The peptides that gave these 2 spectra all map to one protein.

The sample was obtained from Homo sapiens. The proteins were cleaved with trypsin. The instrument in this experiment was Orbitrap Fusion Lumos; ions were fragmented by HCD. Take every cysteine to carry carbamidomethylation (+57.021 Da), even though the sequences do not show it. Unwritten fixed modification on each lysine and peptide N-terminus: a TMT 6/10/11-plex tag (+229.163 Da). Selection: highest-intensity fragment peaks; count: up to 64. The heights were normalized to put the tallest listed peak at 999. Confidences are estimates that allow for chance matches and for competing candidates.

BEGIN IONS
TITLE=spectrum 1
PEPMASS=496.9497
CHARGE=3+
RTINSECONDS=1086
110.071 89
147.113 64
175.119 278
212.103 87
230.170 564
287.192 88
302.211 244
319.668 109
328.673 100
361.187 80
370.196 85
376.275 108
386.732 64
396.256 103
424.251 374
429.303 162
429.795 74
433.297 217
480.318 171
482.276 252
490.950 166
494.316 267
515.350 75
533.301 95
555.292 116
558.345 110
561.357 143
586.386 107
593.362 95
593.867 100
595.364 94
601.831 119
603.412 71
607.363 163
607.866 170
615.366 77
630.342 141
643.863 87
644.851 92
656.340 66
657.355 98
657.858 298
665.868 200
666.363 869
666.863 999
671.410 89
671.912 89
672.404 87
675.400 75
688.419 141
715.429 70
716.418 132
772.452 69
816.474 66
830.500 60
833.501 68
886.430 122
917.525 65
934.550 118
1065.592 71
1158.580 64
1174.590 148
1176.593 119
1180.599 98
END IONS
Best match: GHMTTEAKR 0.99
Identified fragments: 175.119 is y1, 603.412 is y3, 302.211 is y3 2+, 833.501 is y5, 934.550 is y6, 1065.592 is y7, 533.301 is y7 2+, 601.831 is y8 2+, 287.192 is b1, 424.251 is b2, 555.292 is b3, 656.340 is b4, 328.673 is b4 2+, 886.430 is b6, 515.350 is y2-NH3, 586.386 is y3-NH3, 715.429 is y4-NH3, 816.474 is y5-NH3, 917.525 is y6-NH3, 319.668 is b4-H2O 2+, 370.196 is b5-H2O 2+, 396.256 is a2, 490.950 is prec-H2O 3+, 558.345 is internal EAK, 110.071 is imm H, 230.170 is intact tag

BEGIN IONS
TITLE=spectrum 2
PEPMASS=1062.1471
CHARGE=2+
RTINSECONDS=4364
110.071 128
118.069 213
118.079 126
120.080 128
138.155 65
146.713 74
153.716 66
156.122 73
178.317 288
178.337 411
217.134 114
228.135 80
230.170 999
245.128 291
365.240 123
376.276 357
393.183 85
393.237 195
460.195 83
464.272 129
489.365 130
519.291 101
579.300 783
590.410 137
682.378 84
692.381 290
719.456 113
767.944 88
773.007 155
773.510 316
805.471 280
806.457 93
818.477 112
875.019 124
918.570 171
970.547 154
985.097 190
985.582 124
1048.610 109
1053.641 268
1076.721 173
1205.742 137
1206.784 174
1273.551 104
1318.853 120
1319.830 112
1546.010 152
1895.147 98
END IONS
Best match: YADLLLEKETLK 0.99
Identified fragments: 376.276 is y1, 489.365 is y2, 590.410 is y3, 719.456 is y4, 1076.721 is y5, 1205.742 is y6, 1318.853 is y7, 773.007 is y9 2+, 393.237 is b1, 464.272 is b2, 579.300 is b3, 692.381 is b4, 805.471 is b5, 365.240 is a1, 1053.641 is prec-NH3 2+, 230.170 is intact tag

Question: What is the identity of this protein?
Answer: Cell division cycle 5-like protein (CDC5L, Q99459).

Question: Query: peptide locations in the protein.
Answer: GHMTTEAKR (701-709), YADLLLEKETLK (788-799).

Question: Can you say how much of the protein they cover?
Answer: The protein has 802 residues and they cover 21 of them (3%).